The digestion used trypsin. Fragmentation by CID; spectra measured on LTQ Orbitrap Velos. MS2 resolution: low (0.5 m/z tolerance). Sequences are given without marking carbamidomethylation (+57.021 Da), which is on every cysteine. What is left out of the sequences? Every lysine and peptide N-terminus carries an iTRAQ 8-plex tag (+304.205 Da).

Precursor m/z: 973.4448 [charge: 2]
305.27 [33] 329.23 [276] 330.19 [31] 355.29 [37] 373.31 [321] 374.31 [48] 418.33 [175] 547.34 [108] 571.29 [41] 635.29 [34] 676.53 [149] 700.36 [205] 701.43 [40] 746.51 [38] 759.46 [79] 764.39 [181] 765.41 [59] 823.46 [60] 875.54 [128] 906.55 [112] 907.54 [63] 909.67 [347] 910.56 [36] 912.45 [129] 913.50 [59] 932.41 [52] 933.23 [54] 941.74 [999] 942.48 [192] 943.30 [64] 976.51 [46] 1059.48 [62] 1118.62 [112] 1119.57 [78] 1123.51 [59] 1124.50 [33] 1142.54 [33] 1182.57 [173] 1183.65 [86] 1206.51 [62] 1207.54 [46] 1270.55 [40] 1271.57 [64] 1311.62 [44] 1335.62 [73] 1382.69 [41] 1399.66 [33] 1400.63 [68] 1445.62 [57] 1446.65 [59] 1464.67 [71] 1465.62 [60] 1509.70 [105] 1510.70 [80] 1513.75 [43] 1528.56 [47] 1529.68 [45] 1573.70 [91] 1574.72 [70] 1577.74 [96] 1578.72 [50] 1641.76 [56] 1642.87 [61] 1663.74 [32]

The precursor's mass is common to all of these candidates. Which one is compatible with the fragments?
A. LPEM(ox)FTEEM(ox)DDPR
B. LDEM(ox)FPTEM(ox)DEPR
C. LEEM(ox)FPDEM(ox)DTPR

LEEM(ox)FPDEM(ox)DTPR (C). Series b and y, matched ions: 4 for A, 3 for B and 16 for C.

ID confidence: 0.99
Annotated peaks:
- 373.31: y(3)
- 700.36: y(11)^2+
- 942.48: a(5)
- 764.39: y(6)
- 418.33: b(1)
- 1182.57: b(7)
- 676.53: b(3)
- 547.34: b(2)
- 1573.70: b(10)
- 1183.65: b(7) isotope
- 1574.72: b(10) isotope
- 823.46: b(4)
- 765.41: y(6) isotope
- 1123.51: y(9)
- 374.31: y(3) isotope
- 1528.56: y(12)
- 976.51: y(8)
- 1529.68: y(12) isotope
- 1311.62: b(8)
- 1270.55: y(10)
- 355.29: y(3)-H2O
- 635.29: y(5)
- 1399.66: y(11)
- 1124.50: y(9) isotope